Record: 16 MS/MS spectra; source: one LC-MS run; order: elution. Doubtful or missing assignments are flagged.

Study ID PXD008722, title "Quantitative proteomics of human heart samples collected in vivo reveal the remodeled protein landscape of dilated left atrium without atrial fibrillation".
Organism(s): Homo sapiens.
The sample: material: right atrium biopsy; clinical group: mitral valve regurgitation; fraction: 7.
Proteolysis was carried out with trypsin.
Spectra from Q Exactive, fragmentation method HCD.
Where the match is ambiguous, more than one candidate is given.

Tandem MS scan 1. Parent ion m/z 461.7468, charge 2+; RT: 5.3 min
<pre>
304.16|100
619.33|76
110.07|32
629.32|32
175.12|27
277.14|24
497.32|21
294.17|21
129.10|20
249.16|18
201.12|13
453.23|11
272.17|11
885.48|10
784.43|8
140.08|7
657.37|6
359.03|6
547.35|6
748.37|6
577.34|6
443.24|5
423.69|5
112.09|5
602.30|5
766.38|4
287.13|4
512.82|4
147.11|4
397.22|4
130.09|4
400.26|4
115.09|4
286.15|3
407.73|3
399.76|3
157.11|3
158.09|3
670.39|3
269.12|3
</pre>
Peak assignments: 175.12 -> y1 +R; 304.16 -> y2 +E; 629.32 -> y5 +PLD; 294.17 -> b2 +HR; 619.33 -> b5 +PLD; 748.37 -> b6 +E; 157.11 -> y1-18; 158.09 -> y1-17; 286.15 -> y2-18; 287.13 -> y2-17; 277.14 -> b2-17; 602.30 -> b5-17; 453.23 -> parent-17^2; 110.07 -> imm H; 112.09 -> imm R-17
Candidates, best first:
  HRPLDER | strong, 85%
Formula: C38H63N15O12
Precursor error: +1.1 ppm
Neutral mass: 921.479 Da
Order not shown by the fragments: H1-R2, P3-D5

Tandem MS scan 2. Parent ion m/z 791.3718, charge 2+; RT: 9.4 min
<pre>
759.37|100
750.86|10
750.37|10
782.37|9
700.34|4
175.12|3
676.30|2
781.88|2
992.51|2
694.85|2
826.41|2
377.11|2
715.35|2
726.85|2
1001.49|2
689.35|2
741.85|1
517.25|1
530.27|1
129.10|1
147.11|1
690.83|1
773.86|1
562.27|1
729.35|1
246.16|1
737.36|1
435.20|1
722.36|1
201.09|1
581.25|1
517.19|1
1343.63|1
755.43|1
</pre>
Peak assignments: 175.12 -> y1 +R; 581.25 -> y4 +QMM(+15.99); 562.27 -> y8^2; 726.85 -> y11^2 +TVE; 1001.49 -> b8; 517.25 -> y4-64; 530.27 -> y8-64^2; 694.85 -> y11-64^2; 1343.63 -> b11-64; 759.37 -> parent-64^2; 782.37 -> parent-18^2
Candidates, best first:
  ETVEREKEQMM(+15.99)R | weak, 45%
  ETVEREKEQM(+15.99)MR | weak, 40%
Protein match: Ezrin (EZR, P15311)
Taxon: Homo sapiens
Neutral mass: 1580.729 Da

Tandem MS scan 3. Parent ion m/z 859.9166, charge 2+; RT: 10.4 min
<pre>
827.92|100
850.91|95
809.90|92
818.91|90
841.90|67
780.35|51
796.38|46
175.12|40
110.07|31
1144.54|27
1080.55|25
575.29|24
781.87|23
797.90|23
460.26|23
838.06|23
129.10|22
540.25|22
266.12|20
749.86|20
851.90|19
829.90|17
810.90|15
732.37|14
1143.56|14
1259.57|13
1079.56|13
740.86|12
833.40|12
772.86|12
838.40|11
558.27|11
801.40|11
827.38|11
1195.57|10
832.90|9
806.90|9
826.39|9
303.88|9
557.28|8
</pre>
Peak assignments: 175.12 -> y1 +R; 460.26 -> y3 +RE; 575.29 -> y4 +D; 1144.54 -> b11; 1259.57 -> b12 +D; 772.86 -> b14^2 +RE; 557.28 -> y4-18; 558.27 -> y4-17; 1080.55 -> b11-64; 1195.57 -> b12-64; 827.92 -> parent-64^2; 850.91 -> parent-18^2
Candidates, best first:
  SAVM(+15.99)SGNRPLDDRER | weak, 60%
Neutral mass: 1717.819 Da

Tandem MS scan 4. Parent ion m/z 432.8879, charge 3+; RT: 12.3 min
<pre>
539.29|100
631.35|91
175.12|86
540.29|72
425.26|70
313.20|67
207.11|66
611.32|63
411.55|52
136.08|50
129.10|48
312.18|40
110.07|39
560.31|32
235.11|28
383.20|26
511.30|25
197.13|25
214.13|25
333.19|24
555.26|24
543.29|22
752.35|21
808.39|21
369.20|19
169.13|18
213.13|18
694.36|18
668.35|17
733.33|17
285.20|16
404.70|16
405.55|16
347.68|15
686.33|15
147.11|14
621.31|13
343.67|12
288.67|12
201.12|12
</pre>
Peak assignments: 175.12 -> y1 +R; 312.18 -> y2 +H; 425.26 -> y3 +L; 213.13 -> y3^2; 540.29 -> y4 +D; 611.32 -> y5 +A; 214.13 -> b2 +GR; 313.20 -> b3 +V; 539.29 -> b5 +PE; 686.33 -> b6 +M(+15.99); 343.67 -> b6^2; 694.36 -> y6-64; 808.39 -> b8-64; 285.20 -> a3; 511.30 -> a5; 411.55 -> parent-64^3; 169.13 -> int VP-28; 197.13 -> int VP; 110.07 -> imm H
Candidates, best first:
  GRVPEM(+15.99)ADLHR | very strong, 99%
Formula: C53H89N19O17S
Precursor error: +1.1 ppm
Protein match: Superkiller complex protein 2 (SKIC2, Q15477)
Taxon: Homo sapiens
Neutral mass: 1295.642 Da
Order not shown by the fragments: G1-R2, P4-E5

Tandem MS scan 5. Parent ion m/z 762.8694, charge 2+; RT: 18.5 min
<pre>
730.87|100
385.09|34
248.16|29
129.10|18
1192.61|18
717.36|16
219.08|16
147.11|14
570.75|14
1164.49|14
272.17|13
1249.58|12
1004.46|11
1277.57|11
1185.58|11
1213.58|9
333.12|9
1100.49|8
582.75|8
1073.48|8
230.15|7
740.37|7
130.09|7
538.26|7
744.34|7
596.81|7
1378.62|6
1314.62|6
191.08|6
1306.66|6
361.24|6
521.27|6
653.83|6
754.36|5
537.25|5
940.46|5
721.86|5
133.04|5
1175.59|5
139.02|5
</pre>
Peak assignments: 147.11 -> y1 +K; 248.16 -> y2 +T; 361.24 -> y3 +I; 521.27 -> y4 +C(+57.02); 1192.61 -> y10; 596.81 -> y10^2; 1306.66 -> y11 +N; 653.83 -> y11^2; 219.08 -> b2 +M(+15.99)A; 333.12 -> b3 +N; 744.34 -> b7; 1004.46 -> b9 +PY; 1164.49 -> b10 +C(+57.02); 582.75 -> b10^2; 1277.57 -> b11 +I; 1378.62 -> b12 +T; 129.10 -> y1-18; 130.09 -> y1-17; 230.15 -> y2-18; 1175.59 -> y10-17; 940.46 -> b9-64; 1100.49 -> b10-64; 1213.58 -> b11-64; 1314.62 -> b12-64; 191.08 -> a2; 1249.58 -> a11; 730.87 -> parent-64^2; 754.36 -> parent-17^2; 133.04 -> imm C(cam)
Candidates, best first:
  M(+15.99)ANPARSPYC(+57.02)ITK | very strong, 99%
Formula: C64H105N19O20S2
Precursor error: +1.2 ppm
Protein match: D-beta-hydroxybutyrate dehydrogenase, mitochondrial (BDH1, Q02338)
Taxon: Homo sapiens
Neutral mass: 1523.724 Da
Order not shown by the fragments: M1-A2, P4-S7, P8-Y9

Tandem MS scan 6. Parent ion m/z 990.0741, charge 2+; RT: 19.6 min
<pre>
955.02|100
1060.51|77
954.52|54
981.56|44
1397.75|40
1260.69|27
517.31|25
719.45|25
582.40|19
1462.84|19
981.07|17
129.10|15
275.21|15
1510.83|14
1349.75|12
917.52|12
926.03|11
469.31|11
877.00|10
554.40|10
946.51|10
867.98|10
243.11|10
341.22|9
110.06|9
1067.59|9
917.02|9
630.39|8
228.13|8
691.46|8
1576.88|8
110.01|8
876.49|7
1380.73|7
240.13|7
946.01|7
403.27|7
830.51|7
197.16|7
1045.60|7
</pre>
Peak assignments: 275.21 -> y2 +KK; 228.13 -> b2 +VQ; 341.22 -> b3 +L; 917.02 -> b16^2; 129.10 -> y1-18; 981.07 -> parent-18^2; 981.56 -> parent-17^2; 917.52 -> b16^2 isotope
Candidates, best first:
  VQLLHSQNTSLINQKKK | strong, 90%
Formula: C86H151N27O26
Precursor error: +0.7 ppm
Neutral mass: 1978.134 Da
Order not shown by the fragments: V1-Q2, L4-K15

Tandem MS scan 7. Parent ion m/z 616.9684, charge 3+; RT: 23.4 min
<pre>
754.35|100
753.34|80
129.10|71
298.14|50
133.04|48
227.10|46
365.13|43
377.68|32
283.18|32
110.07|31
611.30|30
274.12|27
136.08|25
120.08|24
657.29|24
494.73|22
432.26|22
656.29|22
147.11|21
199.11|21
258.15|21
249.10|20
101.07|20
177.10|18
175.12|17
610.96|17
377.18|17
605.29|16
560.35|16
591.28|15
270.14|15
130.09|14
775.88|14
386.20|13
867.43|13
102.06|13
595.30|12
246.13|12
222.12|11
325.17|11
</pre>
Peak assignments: 175.12 -> y1 +R; 432.26 -> y4 +GIS; 560.35 -> y5 +K; 101.07 -> a1; 610.96 -> parent-18^3; 611.30 -> parent-17^3; 102.06 -> imm E; 110.07 -> imm H; 136.08 -> imm Y
Candidates, best first:
  QEHTELMEQYKGISR | weak, 60%
Neutral mass: 1847.883 Da

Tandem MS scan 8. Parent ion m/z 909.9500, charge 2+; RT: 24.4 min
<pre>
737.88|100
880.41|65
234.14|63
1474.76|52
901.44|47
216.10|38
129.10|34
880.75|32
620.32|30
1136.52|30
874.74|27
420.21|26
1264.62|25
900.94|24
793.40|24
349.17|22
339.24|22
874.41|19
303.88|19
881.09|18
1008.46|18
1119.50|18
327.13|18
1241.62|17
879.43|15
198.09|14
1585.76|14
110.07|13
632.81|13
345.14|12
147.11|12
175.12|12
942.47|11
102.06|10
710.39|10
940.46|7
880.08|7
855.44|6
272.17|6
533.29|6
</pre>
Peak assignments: 147.11 -> y1 +K; 234.14 -> y2 +S; 349.17 -> y3 +D; 420.21 -> y4 +A; 533.29 -> y5 +L; 620.32 -> y6 +S; 879.43 -> y8 +C(+57.02)V; 1008.46 -> y9 +E; 1136.52 -> y10 +Q; 1264.62 -> y11 +K; 632.81 -> y11^2; 1474.76 -> y13 +PL; 737.88 -> y13^2; 216.10 -> b2 +NT; 345.14 -> b3 +E; 1585.76 -> b14; 129.10 -> y1-18; 1119.50 -> y10-17; 793.40 -> y14-18^2; 198.09 -> b2-18; 327.13 -> b3-18; 900.94 -> parent-18^2; 901.44 -> parent-17^2; 339.24 -> int PLK; 102.06 -> imm E
Candidates, best first:
  NTEPLKQEC(+57.02)VSLADSK | very strong, 99%
Formula: C75H127N21O29S
Precursor error: +1.4 ppm
Protein match: E3 ubiquitin-protein ligase DTX3L (DTX3L, Q8TDB6)
Taxon: Homo sapiens
Neutral mass: 1817.885 Da
Order not shown by the fragments: N1-T2, P4-L5, C9-V10

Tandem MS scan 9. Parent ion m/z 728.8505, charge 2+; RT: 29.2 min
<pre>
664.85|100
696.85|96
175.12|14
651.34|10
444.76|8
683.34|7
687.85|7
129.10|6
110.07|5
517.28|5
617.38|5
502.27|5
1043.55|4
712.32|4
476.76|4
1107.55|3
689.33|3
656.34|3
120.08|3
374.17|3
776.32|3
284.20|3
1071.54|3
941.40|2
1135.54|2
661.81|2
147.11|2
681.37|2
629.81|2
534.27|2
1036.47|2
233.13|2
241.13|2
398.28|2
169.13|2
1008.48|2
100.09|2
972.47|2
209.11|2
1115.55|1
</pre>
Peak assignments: 175.12 -> y1 +R; 681.37 -> y5; 476.76 -> y7^2 +RD; 534.27 -> y8^2 +D; 776.32 -> b6; 1036.47 -> b8 +LF; 1135.54 -> b9 +V; 617.38 -> y5-64; 444.76 -> y7-64^2; 502.27 -> y8-64^2; 712.32 -> b6-64; 972.47 -> b8-64; 1071.54 -> b9-64; 233.13 -> a2; 1008.48 -> a8; 1107.55 -> a9; 696.85 -> parent-64^2; 120.08 -> imm F
Candidates, best first:
  M(+15.99)LEDRDLFVM(+15.99)R | strong, 90%
Formula: C61H101N17O20S2
Precursor error: +1.0 ppm
Protein match: Eukaryotic translation initiation factor 3 subunit A (EIF3A, Q14152)
Taxon: Homo sapiens
Neutral mass: 1455.686 Da
Order not shown by the fragments: M1-E3, R5-D6, L7-F8

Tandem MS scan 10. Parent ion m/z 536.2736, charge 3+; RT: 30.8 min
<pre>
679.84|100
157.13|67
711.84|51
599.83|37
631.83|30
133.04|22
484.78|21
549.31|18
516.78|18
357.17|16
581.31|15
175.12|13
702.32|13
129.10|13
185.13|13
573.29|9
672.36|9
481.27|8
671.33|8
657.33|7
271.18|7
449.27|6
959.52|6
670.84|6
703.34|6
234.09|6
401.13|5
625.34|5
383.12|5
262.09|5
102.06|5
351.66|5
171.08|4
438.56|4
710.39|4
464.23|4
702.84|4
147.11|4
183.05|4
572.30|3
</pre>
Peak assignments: 175.12 -> y1 +R; 481.27 -> y8^2; 516.78 -> y9^2 +A; 581.31 -> y10^2 +E; 631.83 -> y11^2 +T; 711.84 -> y12^2 +C(+57.02); 185.13 -> b2 +AI; 449.27 -> y8-64^2; 484.78 -> y9-64^2; 549.31 -> y10-64^2; 572.30 -> y10-18^2; 599.83 -> y11-64^2; 679.84 -> y12-64^2; 702.84 -> y12-18^2; 703.34 -> y12-17^2; 157.13 -> a2; 102.06 -> imm E; 133.04 -> imm C(cam)
Candidates, best first:
  AIC(+57.02)TEAGLM(+15.99)ALRER | strong, 90%
Formula: C65H115N21O22S2
Precursor error: +1.4 ppm
Protein match: 26S proteasome regulatory subunit 4 (PSMC1, P62191)
Taxon: Homo sapiens
Neutral mass: 1605.799 Da
Order not shown by the fragments: A1-I2, G7-E13

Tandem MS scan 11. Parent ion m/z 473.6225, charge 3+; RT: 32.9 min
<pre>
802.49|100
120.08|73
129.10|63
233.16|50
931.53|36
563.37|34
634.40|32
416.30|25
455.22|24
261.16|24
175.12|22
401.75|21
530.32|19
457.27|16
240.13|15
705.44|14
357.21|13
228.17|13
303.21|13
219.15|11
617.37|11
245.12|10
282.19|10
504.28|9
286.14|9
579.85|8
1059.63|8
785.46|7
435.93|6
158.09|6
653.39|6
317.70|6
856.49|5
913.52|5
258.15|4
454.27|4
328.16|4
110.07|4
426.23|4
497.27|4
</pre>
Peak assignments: 175.12 -> y1 +R; 303.21 -> y2 +K; 416.30 -> y3 +L; 563.37 -> y4 +F; 282.19 -> y4^2; 634.40 -> y5 +A; 317.70 -> y5^2; 705.44 -> y6 +A; 802.49 -> y7 +P; 401.75 -> y7^2; 931.53 -> y8 +E; 1059.63 -> y9 +K; 530.32 -> y9^2; 579.85 -> y10^2 +V; 653.39 -> y11^2 +F; 435.93 -> y11^3; 261.16 -> b2 +LF; 617.37 -> b5 +VKE; 785.46 -> b7 +PA; 856.49 -> b8 +A; 158.09 -> y1-17; 913.52 -> y8-18; 457.27 -> y8-18^2; 233.16 -> a2; 228.17 -> int VK; 240.13 -> int PAA; 258.15 -> int KE; 357.21 -> int VKE; 426.23 -> int KEPA; 454.27 -> int VKEP; 504.28 -> int FVKE; 120.08 -> imm F
Candidates, best first:
  LFVKEPAAFLKR | very strong, 99%
Formula: C69H111N17O15
Precursor error: +0.8 ppm
Protein match: Titin (TTN, Q8WZ42)
Taxon: Homo sapiens
Neutral mass: 1417.846 Da
Order not shown by the fragments: none

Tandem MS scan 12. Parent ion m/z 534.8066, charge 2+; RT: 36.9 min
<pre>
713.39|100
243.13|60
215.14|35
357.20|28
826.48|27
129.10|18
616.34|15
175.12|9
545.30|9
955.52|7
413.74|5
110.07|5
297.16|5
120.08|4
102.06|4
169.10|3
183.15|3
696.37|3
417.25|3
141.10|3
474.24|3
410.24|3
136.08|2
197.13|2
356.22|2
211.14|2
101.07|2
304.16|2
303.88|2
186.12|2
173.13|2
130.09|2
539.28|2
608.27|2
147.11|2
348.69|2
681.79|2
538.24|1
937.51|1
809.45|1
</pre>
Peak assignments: 175.12 -> y1 +R; 304.16 -> y2 +E; 417.25 -> y3 +L; 545.30 -> y4 +Q; 616.34 -> y5 +A; 713.39 -> y6 +P; 357.20 -> y6^2; 826.48 -> y7 +L; 413.74 -> y7^2; 955.52 -> y8 +E; 243.13 -> b2 +LE; 356.22 -> b3 +L; 696.37 -> y6-17; 348.69 -> y6-17^2; 809.45 -> y7-17; 937.51 -> y8-18; 215.14 -> a2; 141.10 -> int PA-28; 169.10 -> int PA; 183.15 -> int LP-28; 211.14 -> int LP; 297.16 -> int PAQ; 410.24 -> int LPAQ; 539.28 -> int PAQLE; 101.07 -> imm Q; 102.06 -> imm E
Candidates, best first:
  LELPAQLER | very strong, 99%
Formula: C47H81N13O15
Precursor error: +1.1 ppm
Protein match: Cardiac-enriched FHL2-interacting protein (CEFIP, Q711Q0)
Taxon: Homo sapiens
Neutral mass: 1067.599 Da
Order not shown by the fragments: none

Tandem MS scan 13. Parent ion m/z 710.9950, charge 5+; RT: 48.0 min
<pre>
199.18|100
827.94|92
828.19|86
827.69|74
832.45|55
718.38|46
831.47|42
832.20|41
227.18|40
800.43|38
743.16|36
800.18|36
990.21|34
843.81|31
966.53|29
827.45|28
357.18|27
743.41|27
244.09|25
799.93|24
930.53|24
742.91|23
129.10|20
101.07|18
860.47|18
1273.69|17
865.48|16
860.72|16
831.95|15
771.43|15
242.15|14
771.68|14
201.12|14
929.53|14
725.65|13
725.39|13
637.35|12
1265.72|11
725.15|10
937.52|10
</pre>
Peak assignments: 718.38 -> y7; 831.47 -> y8 +L; 930.53 -> y9 +V; 1273.69 -> y12 +PM(+15.99)V; 637.35 -> y12^2; 865.48 -> y16^2; 929.53 -> y17^2 +K; 843.81 -> y23^3; 937.52 -> y26^3 +GSH; 966.53 -> y27^3 +S; 990.21 -> y28^3 +A; 227.18 -> b2 +IL; 199.18 -> a2; 357.18 -> int LQD; 101.07 -> imm Q
Candidates, best first:
  ILQDIASGSHPFSQVLKEAKKPM(+15.99)VVLGSSALQR | strong, 90%
Formula: C157H264N44O47S
Precursor error: +1.3 ppm
Protein match: NADH-ubiquinone oxidoreductase 75 kDa subunit, mitochondrial (NDUFS1, P28331)
Taxon: Homo sapiens
Neutral mass: 3549.939 Da
Order not shown by the fragments: Q3-I5, G8-H10, P11-L16, E18-K21, P22-V24, G27-R33

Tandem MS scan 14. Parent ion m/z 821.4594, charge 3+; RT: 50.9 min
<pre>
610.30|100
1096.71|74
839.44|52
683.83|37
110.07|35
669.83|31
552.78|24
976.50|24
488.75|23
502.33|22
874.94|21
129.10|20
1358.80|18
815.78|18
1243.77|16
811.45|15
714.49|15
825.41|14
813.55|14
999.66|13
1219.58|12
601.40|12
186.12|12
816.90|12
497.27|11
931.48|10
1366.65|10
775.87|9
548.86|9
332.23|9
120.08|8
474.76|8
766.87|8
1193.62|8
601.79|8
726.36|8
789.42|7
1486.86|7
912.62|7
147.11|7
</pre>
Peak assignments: 147.11 -> y1 +K; 332.23 -> y3 +GK; 502.33 -> y5 +GL; 601.40 -> y6 +V; 714.49 -> y7 +L; 813.55 -> y8 +V; 912.62 -> y9 +V; 999.66 -> y10 +S; 1096.71 -> y11 +P; 548.86 -> y11^2; 1243.77 -> y12 +F; 1358.80 -> y13 +D; 1486.86 -> y14 +Q; 726.36 -> b6; 839.44 -> b7 +L; 976.50 -> b8 +H; 488.75 -> b8^2; 552.78 -> b9^2 +Q; 1219.58 -> b10 +D; 610.30 -> b10^2; 1366.65 -> b11 +F; 683.83 -> b11^2; 775.87 -> b13^2 +PS; 825.41 -> b14^2 +V; 874.94 -> b15^2 +V; 931.48 -> b16^2 +L; 129.10 -> y1-18; 601.79 -> b10-17^2; 766.87 -> b13-18^2; 816.90 -> b14-17^2; 811.45 -> a7; 815.78 -> parent-17^3; 186.12 -> int GK; 110.07 -> imm H; 120.08 -> imm F
Candidates, best first:
  TRTFYGLHQDFPSVVLVGLGKK | very strong, 99%
Formula: C115H180N30O30
Precursor error: +3.3 ppm
Protein match: Cytosol aminopeptidase (LAP3, P28838)
Taxon: Homo sapiens
Neutral mass: 2461.356 Da
Order not shown by the fragments: T1-G6, G18-L19, G20-K21

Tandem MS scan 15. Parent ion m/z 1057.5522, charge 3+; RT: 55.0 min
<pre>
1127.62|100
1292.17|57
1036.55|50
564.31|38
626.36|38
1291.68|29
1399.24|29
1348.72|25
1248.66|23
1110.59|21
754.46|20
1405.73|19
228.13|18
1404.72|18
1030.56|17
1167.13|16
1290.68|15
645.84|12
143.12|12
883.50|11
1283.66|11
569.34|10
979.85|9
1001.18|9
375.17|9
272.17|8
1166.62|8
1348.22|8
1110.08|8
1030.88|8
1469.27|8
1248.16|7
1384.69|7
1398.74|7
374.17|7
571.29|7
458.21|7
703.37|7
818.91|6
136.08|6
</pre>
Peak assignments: 272.17 -> y2 +PR; 569.34 -> y5 +PLS; 626.36 -> y6 +G; 754.46 -> y7 +K; 883.50 -> y8 +E; 1030.56 -> y9 +F; 1127.62 -> y10 +P; 564.31 -> y10^2; 1290.68 -> y11 +Y; 645.84 -> y11^2; 1404.72 -> y12 +N; 1036.55 -> y18^2; 1110.08 -> y19^2 +F; 1166.62 -> y20^2 +L; 1248.16 -> y21^2 +Y; 1291.68 -> y22^2 +S; 1348.22 -> y23^2 +L; 1398.74 -> y24^2 +T; 228.13 -> b3 +GLG; 375.17 -> b4 +M(+15.99); 1384.69 -> b12; 1110.59 -> y10-17; 458.21 -> b5-18; 571.29 -> b6-18; 818.91 -> b15-17^2; 143.12 -> a2; 374.17 -> int PFE; 136.08 -> imm Y; 1167.13 -> y20^2 isotope; 1292.17 -> y22^2 isotope; 1405.73 -> y12 isotope
Candidates, best first:
  GLGM(+15.99)TLSYLFREPATINYPFEKGPLSPR | very strong, 99%
Formula: C146H224N36O41S
Precursor error: +2.4 ppm
Protein match: NADH dehydrogenase [ubiquinone] iron-sulfur protein 8, mitochondrial (NDUFS8, O00217)
Taxon: Homo sapiens
Neutral mass: 3169.635 Da
Order not shown by the fragments: G1-G3, R11-E12, P13-I16, P24-S26, P27-R28

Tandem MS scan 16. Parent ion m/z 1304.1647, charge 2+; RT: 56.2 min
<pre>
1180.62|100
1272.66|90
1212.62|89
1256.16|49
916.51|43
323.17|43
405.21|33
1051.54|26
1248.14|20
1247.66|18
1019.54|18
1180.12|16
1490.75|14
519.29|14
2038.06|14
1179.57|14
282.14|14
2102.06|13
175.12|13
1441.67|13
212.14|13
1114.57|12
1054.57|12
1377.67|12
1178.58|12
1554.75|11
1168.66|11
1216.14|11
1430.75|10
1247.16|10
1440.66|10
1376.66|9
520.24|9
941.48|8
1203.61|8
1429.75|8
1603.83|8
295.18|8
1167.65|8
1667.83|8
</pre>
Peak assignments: 175.12 -> y1 +R; 405.21 -> y3 +TE; 520.24 -> y4 +D; 916.51 -> y8; 1178.58 -> y10 +M(+15.99)D; 1440.66 -> y12 +FD; 282.14 -> b3 +(+42.01)-AAP; 941.48 -> b9; 1054.57 -> b10 +L; 1167.65 -> b11 +I; 1429.75 -> b13 +FD; 1114.57 -> y10-64; 1376.66 -> y12-64; 1203.61 -> y21-17^2; 323.17 -> int PPQ; 519.29 -> int PPQPV; 1168.66 -> b11 isotope; 1179.57 -> y10 isotope; 1377.67 -> y12-64 isotope; 1430.75 -> b13 isotope; 1441.67 -> y12 isotope
Candidates, best first:
  (+42.01)-AAPPQPVTHLIFDM(+15.99)DGLLLDTER | strong, 90%
Formula: C116H183N29O37S
Precursor error: +3.8 ppm
Protein match: Pseudouridine-5'-phosphatase (PUDP, Q08623)
Taxon: Homo sapiens
Neutral mass: 2606.315 Da
Order not shown by the fragments: A1-P3, P4-H9, F12-D13, M14-D15, G16-L19, T21-E22